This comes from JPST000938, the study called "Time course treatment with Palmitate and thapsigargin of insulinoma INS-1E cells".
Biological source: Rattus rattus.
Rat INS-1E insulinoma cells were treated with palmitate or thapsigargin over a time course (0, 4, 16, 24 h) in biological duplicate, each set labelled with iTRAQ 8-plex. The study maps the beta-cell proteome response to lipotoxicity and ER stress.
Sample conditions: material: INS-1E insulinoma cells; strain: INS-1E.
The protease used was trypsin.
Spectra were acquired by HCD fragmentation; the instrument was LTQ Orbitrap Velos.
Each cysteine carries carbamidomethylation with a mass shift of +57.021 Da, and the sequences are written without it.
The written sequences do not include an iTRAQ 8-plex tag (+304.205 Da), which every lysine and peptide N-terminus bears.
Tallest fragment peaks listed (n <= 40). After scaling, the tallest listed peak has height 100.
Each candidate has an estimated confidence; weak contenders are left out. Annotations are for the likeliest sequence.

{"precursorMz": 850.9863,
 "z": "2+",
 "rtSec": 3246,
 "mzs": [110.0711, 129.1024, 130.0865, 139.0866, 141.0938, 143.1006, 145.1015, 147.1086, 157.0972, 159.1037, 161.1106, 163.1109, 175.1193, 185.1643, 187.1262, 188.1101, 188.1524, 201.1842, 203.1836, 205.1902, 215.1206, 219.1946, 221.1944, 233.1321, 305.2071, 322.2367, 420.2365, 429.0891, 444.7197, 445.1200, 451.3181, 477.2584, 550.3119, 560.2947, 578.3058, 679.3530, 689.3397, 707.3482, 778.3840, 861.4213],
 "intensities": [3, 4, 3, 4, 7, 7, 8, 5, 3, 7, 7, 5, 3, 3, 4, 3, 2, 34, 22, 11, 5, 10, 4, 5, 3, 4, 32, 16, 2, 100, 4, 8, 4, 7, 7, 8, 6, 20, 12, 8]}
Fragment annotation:
mz,ion
451.3181,y1
420.2365,b1
477.2584,b2
578.3058,b3
707.3482,b4
778.3840,b5
560.2947,b3-H2O
689.3397,b4-H2O
861.4213,b6-CH4SO
550.3119,a3
679.3530,a4
305.2071,cleaved tag
Sequence: DGTEAM(+15.99)LVLK [very high]
Formula: C60[13C]14H129N17[15N]2O23S
Mass error: -3.5 ppm
Intensity explained: 29%
Bond coverage: 6 of 9
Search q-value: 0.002
Precursor neutral mass: 1699.958 Da
Residues whose order the peaks leave open: M6-L9